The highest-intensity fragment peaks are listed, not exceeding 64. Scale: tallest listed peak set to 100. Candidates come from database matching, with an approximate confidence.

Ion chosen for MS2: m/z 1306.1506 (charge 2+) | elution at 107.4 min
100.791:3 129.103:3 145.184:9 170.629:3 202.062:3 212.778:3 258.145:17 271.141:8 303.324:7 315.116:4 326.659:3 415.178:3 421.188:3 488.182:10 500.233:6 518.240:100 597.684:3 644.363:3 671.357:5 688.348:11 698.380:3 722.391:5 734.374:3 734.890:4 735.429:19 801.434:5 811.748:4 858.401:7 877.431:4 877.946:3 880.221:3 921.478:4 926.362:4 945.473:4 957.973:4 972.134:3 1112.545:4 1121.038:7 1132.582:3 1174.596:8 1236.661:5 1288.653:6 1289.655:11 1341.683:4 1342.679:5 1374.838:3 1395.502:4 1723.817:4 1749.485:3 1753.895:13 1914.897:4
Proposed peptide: SGILPTEC(+57.02)PGPTLNTGAGSIGIPGC(+57.02)GK, very likely, 90%
Modifications: carbamidomethylation on C8 and carbamidomethylation on C25
Molecular formula: C110H183N31O38S2
Theoretical neutral mass: 2610.2782 Da
Intensity explained: 57%
Cleavages seen: 12 of 26
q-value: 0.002
Residues the ladder does not order: S1-I3, P5-E7, P9-L13, T15-A17, G21-I22, G24-K27
Matched peaks:
mz,ion
421.188,y4
518.240,y5
688.348,y7
801.434,y8
945.473,y10
1174.596,y13
1288.653,y14
1753.895,y19
877.431,y19^2+
1121.038,y23^2+
258.145,b3
698.380,b7
858.401,b8
1723.817,b18
129.103,y1-H2O
315.116,C(+57.02)PG internal
488.182,PTEC(+57.02) internal

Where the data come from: The enzyme used for digestion was trypsin. Fragmentation by HCD.